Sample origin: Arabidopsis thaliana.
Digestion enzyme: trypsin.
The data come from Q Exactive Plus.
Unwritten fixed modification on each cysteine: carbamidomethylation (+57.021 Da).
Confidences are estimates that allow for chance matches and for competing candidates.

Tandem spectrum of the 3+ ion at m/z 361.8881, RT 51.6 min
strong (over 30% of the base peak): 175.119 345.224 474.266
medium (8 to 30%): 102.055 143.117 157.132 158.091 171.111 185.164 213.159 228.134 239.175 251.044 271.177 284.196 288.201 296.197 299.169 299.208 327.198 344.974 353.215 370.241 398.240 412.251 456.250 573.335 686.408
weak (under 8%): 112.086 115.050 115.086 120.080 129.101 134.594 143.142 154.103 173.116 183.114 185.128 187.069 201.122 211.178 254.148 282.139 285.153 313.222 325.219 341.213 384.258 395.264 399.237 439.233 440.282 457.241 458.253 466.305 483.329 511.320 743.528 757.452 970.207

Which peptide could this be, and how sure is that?
GGLVALVEGLR [very high]

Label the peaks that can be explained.
102.06 immonium E | 112.09 immonium R-NH3 | 115.05 b2 | 143.12 GL-CO internal | 157.13 AL-CO internal | 158.09 y1-NH3 | 171.11 GL internal | 173.12 y3²⁺ | 175.12 y1 | 185.13 AL internal | 185.16 LV-CO internal | 187.07 EG internal | 213.16 LV internal | 228.13 b3 | 271.18 y2-NH3 | 284.20 LVA internal | 288.20 y2 | 299.21 a4 | 327.20 b4 | 345.22 y3 | 370.24 a5 | 398.24 b5 | 456.25 y4-H2O | 457.24 y4-NH3 | 474.27 y4 | 483.33 a6 | 511.32 b6 | 573.34 y5 | 686.41 y6 | 757.45 y7